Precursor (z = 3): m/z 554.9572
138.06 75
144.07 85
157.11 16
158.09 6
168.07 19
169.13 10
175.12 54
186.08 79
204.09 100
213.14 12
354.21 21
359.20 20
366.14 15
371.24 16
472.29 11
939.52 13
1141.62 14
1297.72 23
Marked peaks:
y1 175.12
y3 371.24
y4 472.29
y9 939.52
y11 1141.62
b3 359.20
y1-H2O 157.11
y1-NH3 158.09
y3-NH3 354.21
HexNAc fragment 138.06
HexNAc fragment 144.07
HexNAc-2H2O 168.07
HexNAc-H2O 186.08
HexNAc 204.09
HexHexNAc 366.14
Y0 1297.72
Peptide call: RTTPPTTATPVR, carrying O-linked sugar of composition HexNAc1Hex1 (+365.132 Da) at an undetermined site 0.90
Neutral mass: 1661.850 Da

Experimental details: Sample source (organism): Equus caballus. Sample details: material: synovial fluid; health: osteoarthritis; extract: ProteoMiner low-abundance protein enrichment, on-bead tryptic digest. The proteins underwent trypsin digestion. Recorded on Q Exactive.